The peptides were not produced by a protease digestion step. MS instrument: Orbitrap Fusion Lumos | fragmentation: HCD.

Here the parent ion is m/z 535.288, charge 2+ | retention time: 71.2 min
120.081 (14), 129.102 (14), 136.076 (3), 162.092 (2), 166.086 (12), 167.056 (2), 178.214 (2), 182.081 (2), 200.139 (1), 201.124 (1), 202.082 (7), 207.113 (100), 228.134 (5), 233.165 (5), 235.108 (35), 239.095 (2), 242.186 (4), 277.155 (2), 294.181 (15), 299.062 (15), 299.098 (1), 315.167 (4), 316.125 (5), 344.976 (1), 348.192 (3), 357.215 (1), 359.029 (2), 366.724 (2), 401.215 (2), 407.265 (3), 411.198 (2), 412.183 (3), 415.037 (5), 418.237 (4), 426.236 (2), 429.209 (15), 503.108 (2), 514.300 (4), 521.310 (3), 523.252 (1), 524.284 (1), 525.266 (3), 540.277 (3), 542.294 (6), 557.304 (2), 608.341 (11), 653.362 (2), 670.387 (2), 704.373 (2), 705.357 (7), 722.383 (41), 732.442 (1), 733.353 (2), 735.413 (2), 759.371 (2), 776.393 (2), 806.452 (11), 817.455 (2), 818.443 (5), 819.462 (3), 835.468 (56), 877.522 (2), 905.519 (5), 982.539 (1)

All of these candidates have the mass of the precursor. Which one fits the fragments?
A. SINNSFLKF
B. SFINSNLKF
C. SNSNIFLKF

B
Matched b and y fragment ions: 8 for A, 12 for B and 6 for C.

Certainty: near certain, 99%
Identified fragments: 166.086 [y1], 294.181 [y2], 407.265 [y3], 521.310 [y4], 608.341 [y5], 722.383 [y6], 835.468 [y7], 418.237 [y7++], 982.539 [y8], 235.108 [b2], 348.192 [b3], 776.393 [b7], 277.155 [y2-NH3], 704.373 [y6-H2O], 705.357 [y6-NH3], 817.455 [y7-H2O], 818.443 [y7-NH3], 759.371 [b7-NH3], 207.113 [a2], 200.139 [internal IN-CO], 202.082 [internal NS], 228.134 [internal IN], 242.186 [internal LK], 315.167 [internal INS], 316.125 [internal NSN], 429.209 [internal INSN], 120.081 [immonium F]